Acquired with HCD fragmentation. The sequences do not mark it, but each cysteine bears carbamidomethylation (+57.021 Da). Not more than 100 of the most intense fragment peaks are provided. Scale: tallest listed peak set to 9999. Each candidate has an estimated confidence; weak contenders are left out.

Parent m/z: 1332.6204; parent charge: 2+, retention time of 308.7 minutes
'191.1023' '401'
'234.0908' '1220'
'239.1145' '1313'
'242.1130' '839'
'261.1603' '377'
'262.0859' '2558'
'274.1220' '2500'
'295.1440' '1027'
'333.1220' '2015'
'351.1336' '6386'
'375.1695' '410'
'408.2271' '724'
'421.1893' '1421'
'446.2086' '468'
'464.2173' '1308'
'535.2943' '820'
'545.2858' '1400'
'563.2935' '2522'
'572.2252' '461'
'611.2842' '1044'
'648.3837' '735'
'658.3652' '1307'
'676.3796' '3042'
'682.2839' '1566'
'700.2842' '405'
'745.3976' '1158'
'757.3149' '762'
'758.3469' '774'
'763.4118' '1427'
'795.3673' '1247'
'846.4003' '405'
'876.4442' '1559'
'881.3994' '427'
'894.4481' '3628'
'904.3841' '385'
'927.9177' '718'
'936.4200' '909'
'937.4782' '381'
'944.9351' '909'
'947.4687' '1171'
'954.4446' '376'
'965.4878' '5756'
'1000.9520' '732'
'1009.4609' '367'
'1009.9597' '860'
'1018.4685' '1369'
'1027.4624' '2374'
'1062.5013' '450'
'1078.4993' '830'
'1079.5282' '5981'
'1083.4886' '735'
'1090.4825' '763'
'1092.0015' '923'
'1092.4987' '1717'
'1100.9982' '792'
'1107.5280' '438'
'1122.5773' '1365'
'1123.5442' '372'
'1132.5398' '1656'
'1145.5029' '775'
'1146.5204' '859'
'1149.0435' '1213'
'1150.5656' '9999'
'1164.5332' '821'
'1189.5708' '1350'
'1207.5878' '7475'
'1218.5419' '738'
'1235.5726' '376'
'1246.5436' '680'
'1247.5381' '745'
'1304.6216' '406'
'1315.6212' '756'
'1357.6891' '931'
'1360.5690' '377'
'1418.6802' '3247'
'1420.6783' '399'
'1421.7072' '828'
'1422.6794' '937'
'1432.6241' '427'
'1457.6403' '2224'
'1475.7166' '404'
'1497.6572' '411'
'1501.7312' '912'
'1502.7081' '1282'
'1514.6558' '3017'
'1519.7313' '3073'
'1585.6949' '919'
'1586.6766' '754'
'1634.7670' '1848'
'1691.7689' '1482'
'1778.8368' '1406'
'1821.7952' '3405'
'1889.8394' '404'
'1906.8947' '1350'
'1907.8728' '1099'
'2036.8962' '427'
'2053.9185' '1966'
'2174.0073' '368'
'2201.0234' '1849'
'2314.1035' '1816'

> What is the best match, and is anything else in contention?
HTGPGILSMANAGPNTN[Deamidated]GSQFFICTA
Confidence: 0.99

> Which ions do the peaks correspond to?
191.1023 = y2; 234.0908 = internal CT-CO; 239.1145 = b2; 261.1603 = internal FI; 262.0859 = internal CT; 274.1220 = internal IC; 295.1440 = internal FF; 333.1220 = y3-H2O; 351.1336 = y3; 375.1695 = internal ICT; 408.2271 = internal FFI; 421.1893 = internal FIC; 446.2086 = y4-H2O; 464.2173 = y4; 545.2858 = b6-H2O; 563.2935 = b6; 611.2842 = y5; 648.3837 = a7; 658.3652 = b7-H2O; 676.3796 = b7; 745.3976 = b8-H2O; 758.3469 = y6; 763.4118 = b8; 846.4003 = b18²⁺; 876.4442 = b9-H2O; 881.3994 = b19-NH3²⁺; 894.4481 = b9; 944.9351 = b20-H2O²⁺; 947.4687 = b10-H2O; 965.4878 = b10; 1018.4685 = b21-H2O²⁺; 1027.4624 = b21²⁺; 1062.5013 = b11-NH3; 1079.5282 = b11; 1092.0015 = b22-H2O²⁺; 1092.4987 = b22-NH3²⁺; 1100.9982 = b22²⁺; 1122.5773 = a12; 1132.5398 = b12-H2O; 1145.5029 = y10; 1149.0435 = b23-NH3²⁺; 1150.5656 = b12; 1189.5708 = b13-H2O; 1207.5878 = b13; 1246.5436 = y11; 1247.5381 = y11 isotope; 1304.6216 = b14; 1360.5690 = y12; 1418.6802 = b15; 1457.6403 = y13; 1497.6572 = y14-NH3; 1501.7312 = b16-H2O; 1502.7081 = b16-NH3; 1514.6558 = y14; 1519.7313 = b16; 1585.6949 = y15; 1634.7670 = b17; 1691.7689 = b18; 1778.8368 = b19; 1889.8394 = b20-NH3; 1906.8947 = b20; 2036.8962 = b21-NH3; 2053.9185 = b21; 2201.0234 = b22; 2314.1035 = b23

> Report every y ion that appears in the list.
y2, y3, y4, y5, y6, y10, y11, y12, y13, y14 and y15.

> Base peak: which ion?
That peak, m/z 1150.5656, is b12: the first 12 residues (HTGPGILSMANA), charge 1+.

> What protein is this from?
Peptidyl-prolyl cis-trans isomerase A (PPIA, P62937), residues 92 to 117.

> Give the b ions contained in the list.
b2, b6, b7, b8, b9, b10, b11, b12, b13, b14, b15, b16, b17, b18, b19, b20, b21, b22 and b23.